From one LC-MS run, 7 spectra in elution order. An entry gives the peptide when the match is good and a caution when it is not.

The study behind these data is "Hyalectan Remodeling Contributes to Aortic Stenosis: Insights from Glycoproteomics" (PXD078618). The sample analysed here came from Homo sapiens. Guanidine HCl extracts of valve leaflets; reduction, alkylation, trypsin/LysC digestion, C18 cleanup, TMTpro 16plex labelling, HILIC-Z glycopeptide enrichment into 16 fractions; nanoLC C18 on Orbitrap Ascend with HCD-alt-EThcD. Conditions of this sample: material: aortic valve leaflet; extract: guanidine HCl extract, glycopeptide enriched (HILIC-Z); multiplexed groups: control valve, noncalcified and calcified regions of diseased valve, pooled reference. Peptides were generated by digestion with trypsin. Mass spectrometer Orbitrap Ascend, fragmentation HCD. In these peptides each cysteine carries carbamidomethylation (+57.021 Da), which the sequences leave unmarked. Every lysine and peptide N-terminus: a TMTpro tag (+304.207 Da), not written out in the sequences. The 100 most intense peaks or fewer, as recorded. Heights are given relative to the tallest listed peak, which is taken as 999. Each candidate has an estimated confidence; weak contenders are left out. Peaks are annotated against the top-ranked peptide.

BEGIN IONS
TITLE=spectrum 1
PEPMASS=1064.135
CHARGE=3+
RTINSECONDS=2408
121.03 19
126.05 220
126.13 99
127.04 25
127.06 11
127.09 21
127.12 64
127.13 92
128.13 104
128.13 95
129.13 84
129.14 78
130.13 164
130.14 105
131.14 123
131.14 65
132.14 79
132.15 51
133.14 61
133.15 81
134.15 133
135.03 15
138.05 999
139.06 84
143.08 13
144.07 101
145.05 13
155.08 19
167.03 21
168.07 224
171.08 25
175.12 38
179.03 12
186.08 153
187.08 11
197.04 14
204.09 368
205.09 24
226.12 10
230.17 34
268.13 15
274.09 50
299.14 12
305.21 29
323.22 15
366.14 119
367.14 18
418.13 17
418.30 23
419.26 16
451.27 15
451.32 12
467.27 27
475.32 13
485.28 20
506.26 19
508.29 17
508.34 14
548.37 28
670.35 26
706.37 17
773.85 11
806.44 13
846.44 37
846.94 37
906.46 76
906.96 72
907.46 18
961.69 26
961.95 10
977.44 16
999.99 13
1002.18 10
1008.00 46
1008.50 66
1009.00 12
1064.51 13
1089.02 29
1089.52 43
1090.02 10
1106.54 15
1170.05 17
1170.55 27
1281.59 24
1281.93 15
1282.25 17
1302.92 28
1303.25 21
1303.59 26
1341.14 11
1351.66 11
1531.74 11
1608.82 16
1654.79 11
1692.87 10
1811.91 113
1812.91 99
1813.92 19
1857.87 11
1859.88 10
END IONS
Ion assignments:
  175.12 y1+
  418.30 b1+
  806.44 b4+
  1106.54 b7+
  485.28 y4-H2O+
  1089.52 b7-NH3+
  138.05 ox HexNAc fragment
  144.07 ox HexNAc fragment
  168.07 ox HexNAc-2H2O
  186.08 ox HexNAc-H2O
  204.09 ox HexNAc
  366.14 ox HexHexNAc
  906.46 Y1++
  1008.00 Y2++
  1089.02 Y3++
  1170.05 Y4++
  1608.82 Y0+
  1811.91 Y1+
  305.21 tag ion
  126.13 reporter ion
  127.12 reporter ion
  127.13 reporter ion
  128.13 reporter ion
  128.13 reporter ion
  129.13 reporter ion
  129.14 reporter ion
  130.13 reporter ion
  130.14 reporter ion
  131.14 reporter ion
  131.14 reporter ion
  132.14 reporter ion
  132.15 reporter ion
  133.14 reporter ion
  133.15 reporter ion
  134.15 reporter ion
  139.06 ox HexNAc fragment iso1
  187.08 ox HexNAc-H2O iso1
  205.09 ox HexNAc iso1
  367.14 ox HexHexNAc iso1
  906.96 Y1++ iso1
  907.46 Y1++ iso2
  1008.50 Y2++ iso1
  1009.00 Y2++ iso2
  1170.55 Y4++ iso1
  1812.91 Y1+ iso1
  1813.92 Y1+ iso2
Peptide call: ILCDNADN[Glycan:HexNAc3Hex6]ITR - highly likely, 90%
Backbone bonds with an ion: 4 of 10; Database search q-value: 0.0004; Species: Homo sapiens

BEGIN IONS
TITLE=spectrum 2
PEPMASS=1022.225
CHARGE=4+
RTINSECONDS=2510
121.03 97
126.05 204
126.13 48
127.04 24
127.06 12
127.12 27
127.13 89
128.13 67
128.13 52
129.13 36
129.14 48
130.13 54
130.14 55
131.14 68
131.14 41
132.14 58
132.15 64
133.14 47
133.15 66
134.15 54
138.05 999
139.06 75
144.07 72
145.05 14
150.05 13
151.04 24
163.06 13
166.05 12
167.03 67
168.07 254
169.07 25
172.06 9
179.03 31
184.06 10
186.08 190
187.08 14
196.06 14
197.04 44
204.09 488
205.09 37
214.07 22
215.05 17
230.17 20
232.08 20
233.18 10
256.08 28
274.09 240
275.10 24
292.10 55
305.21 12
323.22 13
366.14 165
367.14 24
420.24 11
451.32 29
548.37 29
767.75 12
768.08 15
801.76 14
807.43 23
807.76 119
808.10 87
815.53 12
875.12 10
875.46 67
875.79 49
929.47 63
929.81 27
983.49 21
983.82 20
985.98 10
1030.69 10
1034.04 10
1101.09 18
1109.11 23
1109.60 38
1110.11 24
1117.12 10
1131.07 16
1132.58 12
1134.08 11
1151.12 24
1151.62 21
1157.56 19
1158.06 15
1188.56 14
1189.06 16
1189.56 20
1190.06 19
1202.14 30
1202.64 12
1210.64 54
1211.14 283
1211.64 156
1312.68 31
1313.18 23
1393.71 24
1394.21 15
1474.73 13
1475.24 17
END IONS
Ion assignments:
  451.32 y1+
  420.24 b1+
  875.46 b9-H2O++
  138.05 ox HexNAc fragment
  144.07 ox HexNAc fragment
  168.07 ox HexNAc-2H2O
  186.08 ox HexNAc-H2O
  204.09 ox HexNAc
  366.14 ox HexHexNAc
  807.76 Y1+++
  929.47 Y3+++
  983.49 Y4+++
  1109.60 Y0++
  1211.14 Y1++
  1312.68 Y2++
  1393.71 Y3++
  1474.73 Y4++
  305.21 tag ion
  126.13 reporter ion
  127.12 reporter ion
  127.13 reporter ion
  128.13 reporter ion
  128.13 reporter ion
  129.13 reporter ion
  129.14 reporter ion
  130.13 reporter ion
  130.14 reporter ion
  131.14 reporter ion
  131.14 reporter ion
  132.14 reporter ion
  132.15 reporter ion
  133.14 reporter ion
  133.15 reporter ion
  134.15 reporter ion
  139.06 ox HexNAc fragment iso1
  169.07 ox HexNAc-2H2O iso1
  187.08 ox HexNAc-H2O iso1
  205.09 ox HexNAc iso1
  367.14 ox HexHexNAc iso1
  808.10 Y1+++ iso1
  929.81 Y3+++ iso1
  983.82 Y4+++ iso1
  1110.11 Y0++ iso1
  1211.64 Y1++ iso1
  1313.18 Y2++ iso1
  1394.21 Y3++ iso1
  1475.24 Y4++ iso1
Peptide call: DNTTCYEFKK carrying about 1867 Da of N-glycan of unsettled composition, taking the precursor as the M+1 isotope peak - highly likely, 90%

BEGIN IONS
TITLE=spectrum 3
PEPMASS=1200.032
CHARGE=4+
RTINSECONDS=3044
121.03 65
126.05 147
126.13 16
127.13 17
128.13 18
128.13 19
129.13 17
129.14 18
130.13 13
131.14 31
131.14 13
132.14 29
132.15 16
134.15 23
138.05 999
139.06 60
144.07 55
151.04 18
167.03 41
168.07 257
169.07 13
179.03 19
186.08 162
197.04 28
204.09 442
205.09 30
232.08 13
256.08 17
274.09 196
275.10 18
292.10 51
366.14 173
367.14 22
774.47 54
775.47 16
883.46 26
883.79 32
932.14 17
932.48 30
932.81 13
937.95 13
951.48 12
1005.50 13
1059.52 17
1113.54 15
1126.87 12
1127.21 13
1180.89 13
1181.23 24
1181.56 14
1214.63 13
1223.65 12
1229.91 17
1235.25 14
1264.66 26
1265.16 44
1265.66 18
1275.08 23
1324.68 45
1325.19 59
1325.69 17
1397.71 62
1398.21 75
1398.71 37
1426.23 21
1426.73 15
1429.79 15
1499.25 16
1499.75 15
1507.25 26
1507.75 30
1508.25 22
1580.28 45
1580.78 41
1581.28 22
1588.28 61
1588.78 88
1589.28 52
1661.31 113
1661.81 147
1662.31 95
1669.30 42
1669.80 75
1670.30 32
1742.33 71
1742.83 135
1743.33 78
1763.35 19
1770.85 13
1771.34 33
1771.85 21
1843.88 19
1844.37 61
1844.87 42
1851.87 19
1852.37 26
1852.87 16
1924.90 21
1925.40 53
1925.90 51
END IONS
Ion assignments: none made
Peptide call: no peptide assigned

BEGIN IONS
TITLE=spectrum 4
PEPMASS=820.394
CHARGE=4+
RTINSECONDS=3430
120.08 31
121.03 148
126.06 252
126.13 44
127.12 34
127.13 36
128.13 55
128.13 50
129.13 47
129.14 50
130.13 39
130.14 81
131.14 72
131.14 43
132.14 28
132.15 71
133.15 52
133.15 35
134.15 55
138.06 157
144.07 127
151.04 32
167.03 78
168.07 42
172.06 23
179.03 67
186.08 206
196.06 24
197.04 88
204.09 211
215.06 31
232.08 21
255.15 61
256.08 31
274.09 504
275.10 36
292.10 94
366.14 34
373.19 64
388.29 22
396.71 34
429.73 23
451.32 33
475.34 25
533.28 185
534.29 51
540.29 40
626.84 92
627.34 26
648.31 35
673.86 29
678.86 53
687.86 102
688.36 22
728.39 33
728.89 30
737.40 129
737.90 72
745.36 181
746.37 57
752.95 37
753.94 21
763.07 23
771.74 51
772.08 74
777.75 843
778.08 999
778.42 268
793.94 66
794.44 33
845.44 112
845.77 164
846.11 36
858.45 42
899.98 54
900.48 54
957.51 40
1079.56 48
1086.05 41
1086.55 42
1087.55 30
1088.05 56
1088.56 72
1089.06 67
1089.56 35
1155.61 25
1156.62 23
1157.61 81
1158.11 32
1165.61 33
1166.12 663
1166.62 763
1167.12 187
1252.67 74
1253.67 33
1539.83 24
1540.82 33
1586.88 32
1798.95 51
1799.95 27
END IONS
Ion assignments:
  533.28 y4+
  648.31 y5+
  745.36 y6+
  373.19 y6++
  858.45 y7+
  429.73 y7++
  957.51 y8+
  1155.61 y10+
  1252.67 y11+
  626.84 y11++
  1539.83 y14+
  396.71 b4++
  1079.56 b7+
  540.29 b7++
  687.86 b10++
  737.40 b11++
  1586.88 b12+
  793.94 b12++
  1798.95 b14+
  899.98 b14++
  255.15 y2-NH3+
  678.86 b10-H2O++
  728.39 b11-H2O++
  138.06 ox HexNAc fragment
  144.07 ox HexNAc fragment
  168.07 ox HexNAc-2H2O
  186.08 ox HexNAc-H2O
  204.09 ox HexNAc
  274.09 ox NeuAc-H2O
  292.10 ox NeuAc
  366.14 ox HexHexNAc
  777.75 Y0+++
  845.44 Y1+++
  1166.12 Y0++
  120.08 F immonium
  126.13 reporter ion
  127.12 reporter ion
  127.13 reporter ion
  128.13 reporter ion
  128.13 reporter ion
  129.13 reporter ion
  129.14 reporter ion
  130.13 reporter ion
  130.14 reporter ion
  131.14 reporter ion
  131.14 reporter ion
  132.14 reporter ion
  132.15 reporter ion
  133.15 reporter ion
  133.15 reporter ion
  134.15 reporter ion
  275.10 ox NeuAc-H2O iso1
  534.29 y4+ iso1
  627.34 y11++ iso1
  688.36 b10++ iso1
  728.89 b11-H2O++ iso1
  737.90 b11++ iso1
  746.37 y6+ iso1
  778.08 Y0+++ iso1
  778.42 Y0+++ iso2
  794.44 b12++ iso1
  845.77 Y1+++ iso1
  846.11 Y1+++ iso2
  900.48 b14++ iso1
  1156.62 y10+ iso1
  1166.62 Y0++ iso1
  1167.12 Y0++ iso2
  1253.67 y11+ iso1
  1540.82 y14+ iso1
  1799.95 b14+ iso1
Peptide call: SERDVSTPPTVLPDNFPR, carrying O-linked sugar of composition HexNAc1Hex1NeuAc2 (+947.323 Da) at an undetermined site - highly likely, 90%

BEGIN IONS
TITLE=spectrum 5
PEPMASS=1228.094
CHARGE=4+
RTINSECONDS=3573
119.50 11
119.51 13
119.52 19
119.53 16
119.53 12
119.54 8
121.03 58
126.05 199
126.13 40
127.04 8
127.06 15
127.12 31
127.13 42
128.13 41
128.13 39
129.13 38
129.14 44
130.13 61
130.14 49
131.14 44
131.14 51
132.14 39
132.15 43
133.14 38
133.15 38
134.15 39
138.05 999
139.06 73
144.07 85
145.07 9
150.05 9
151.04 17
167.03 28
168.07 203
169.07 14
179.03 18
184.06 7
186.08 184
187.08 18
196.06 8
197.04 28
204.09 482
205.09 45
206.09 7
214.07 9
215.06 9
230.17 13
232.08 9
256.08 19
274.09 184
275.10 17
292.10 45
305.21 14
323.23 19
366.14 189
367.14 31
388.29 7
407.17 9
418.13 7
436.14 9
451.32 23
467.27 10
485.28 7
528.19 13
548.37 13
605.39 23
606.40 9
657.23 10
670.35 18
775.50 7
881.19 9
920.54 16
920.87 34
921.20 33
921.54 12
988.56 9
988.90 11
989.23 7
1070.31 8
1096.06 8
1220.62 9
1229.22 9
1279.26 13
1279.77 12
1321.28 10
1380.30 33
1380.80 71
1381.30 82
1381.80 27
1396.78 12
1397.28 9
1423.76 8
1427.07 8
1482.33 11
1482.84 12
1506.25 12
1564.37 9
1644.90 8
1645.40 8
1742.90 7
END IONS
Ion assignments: none made
Peptide call: unknown

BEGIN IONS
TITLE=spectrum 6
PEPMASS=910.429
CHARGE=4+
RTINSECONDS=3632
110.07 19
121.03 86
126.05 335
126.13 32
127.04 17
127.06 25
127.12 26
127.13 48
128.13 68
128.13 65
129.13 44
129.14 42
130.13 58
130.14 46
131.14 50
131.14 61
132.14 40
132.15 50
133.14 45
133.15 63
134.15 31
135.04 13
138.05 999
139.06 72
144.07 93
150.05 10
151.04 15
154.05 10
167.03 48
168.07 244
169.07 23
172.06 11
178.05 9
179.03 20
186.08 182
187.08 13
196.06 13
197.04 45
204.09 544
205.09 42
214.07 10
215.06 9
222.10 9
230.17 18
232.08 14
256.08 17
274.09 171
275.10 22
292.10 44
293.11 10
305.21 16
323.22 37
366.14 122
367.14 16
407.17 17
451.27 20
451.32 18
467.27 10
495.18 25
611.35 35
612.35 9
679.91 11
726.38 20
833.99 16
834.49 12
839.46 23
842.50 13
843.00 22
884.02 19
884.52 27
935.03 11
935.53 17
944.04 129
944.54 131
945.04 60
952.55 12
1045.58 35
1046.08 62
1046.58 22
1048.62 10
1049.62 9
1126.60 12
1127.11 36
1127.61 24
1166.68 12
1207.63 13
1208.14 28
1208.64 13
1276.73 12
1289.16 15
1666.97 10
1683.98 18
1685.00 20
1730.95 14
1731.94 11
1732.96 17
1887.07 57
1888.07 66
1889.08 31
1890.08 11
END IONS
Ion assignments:
  451.32 y1+
  611.35 y2+
  726.38 y3+
  839.46 y4+
  952.55 y5+
  1166.68 y7+
  138.05 ox HexNAc fragment
  144.07 ox HexNAc fragment
  168.07 ox HexNAc-2H2O
  186.08 ox HexNAc-H2O
  204.09 ox HexNAc
  274.09 ox NeuAc-H2O
  292.10 ox NeuAc
  366.14 ox HexHexNAc
  842.50 Y0++
  944.04 Y1++
  1045.58 Y2++
  1126.60 Y3++
  1207.63 Y4++
  1683.98 Y0+
  1887.07 Y1+
  305.21 tag ion
  126.13 reporter ion
  127.12 reporter ion
  127.13 reporter ion
  128.13 reporter ion
  128.13 reporter ion
  129.13 reporter ion
  129.14 reporter ion
  130.13 reporter ion
  130.14 reporter ion
  131.14 reporter ion
  131.14 reporter ion
  132.14 reporter ion
  132.15 reporter ion
  133.14 reporter ion
  133.15 reporter ion
  134.15 reporter ion
  139.06 ox HexNAc fragment iso1
  169.07 ox HexNAc-2H2O iso1
  187.08 ox HexNAc-H2O iso1
  205.09 ox HexNAc iso1
  275.10 ox NeuAc-H2O iso1
  293.11 ox NeuAc iso1
  367.14 ox HexHexNAc iso1
  612.35 y2+ iso1
  843.00 Y0++ iso1
  944.54 Y1++ iso1
  945.04 Y1++ iso2
  1046.08 Y2++ iso1
  1046.58 Y2++ iso2
  1208.14 Y4++ iso1
  1208.64 Y4++ iso2
  1685.00 Y0+ iso1
  1888.07 Y1+ iso1
  1889.08 Y1+ iso2
  1890.08 Y1+ iso3
Peptide call: N[Glycan:HexNAc5Hex4NeuAc1]VTLILDCK - highly likely, 90%
Backbone bonds with an ion: 6 of 8; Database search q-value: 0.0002; Species: Homo sapiens

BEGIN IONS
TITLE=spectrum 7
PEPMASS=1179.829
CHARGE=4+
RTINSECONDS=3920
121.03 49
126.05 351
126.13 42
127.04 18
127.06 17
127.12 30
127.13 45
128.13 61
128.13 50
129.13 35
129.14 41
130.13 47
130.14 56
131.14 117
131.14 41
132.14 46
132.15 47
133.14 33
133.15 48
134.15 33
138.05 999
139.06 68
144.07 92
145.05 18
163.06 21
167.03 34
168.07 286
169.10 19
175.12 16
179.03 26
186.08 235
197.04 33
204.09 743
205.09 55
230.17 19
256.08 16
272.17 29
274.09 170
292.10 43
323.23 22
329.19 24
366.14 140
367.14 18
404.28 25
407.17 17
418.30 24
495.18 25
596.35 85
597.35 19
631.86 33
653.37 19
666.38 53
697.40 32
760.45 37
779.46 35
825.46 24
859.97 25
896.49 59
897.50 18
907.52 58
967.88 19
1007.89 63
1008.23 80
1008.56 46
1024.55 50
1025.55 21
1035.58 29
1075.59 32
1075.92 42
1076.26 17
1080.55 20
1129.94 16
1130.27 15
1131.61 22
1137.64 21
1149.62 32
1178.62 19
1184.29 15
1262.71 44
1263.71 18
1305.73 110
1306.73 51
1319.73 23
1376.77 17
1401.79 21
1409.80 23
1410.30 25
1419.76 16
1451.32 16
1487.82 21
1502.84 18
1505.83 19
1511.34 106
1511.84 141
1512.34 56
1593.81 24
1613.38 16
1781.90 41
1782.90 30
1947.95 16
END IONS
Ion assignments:
  418.30 b1+
  1035.58 b7+
  1149.62 b8+
  1262.71 b9+
  907.52 y13-H2O++
  1131.61 b8-H2O+
  138.05 ox HexNAc fragment
  144.07 ox HexNAc fragment
  168.07 ox HexNAc-2H2O
  186.08 ox HexNAc-H2O
  204.09 ox HexNAc
  274.09 ox NeuAc-H2O
  292.10 ox NeuAc
  366.14 ox HexHexNAc
  126.13 reporter ion
  127.12 reporter ion
  127.13 reporter ion
  128.13 reporter ion
  128.13 reporter ion
  129.13 reporter ion
  129.14 reporter ion
  130.13 reporter ion
  130.14 reporter ion
  131.14 reporter ion
  131.14 reporter ion
  132.14 reporter ion
  132.15 reporter ion
  133.14 reporter ion
  133.15 reporter ion
  134.15 reporter ion
  139.06 ox HexNAc fragment iso1
  205.09 ox HexNAc iso1
  367.14 ox HexHexNAc iso1
  1263.71 b9+ iso1
Peptide call: IPQGTFSNLENLTLLDLQNNK, glycosylated (about 1736 Da of glycan, composition uncertain) - highly likely, 90%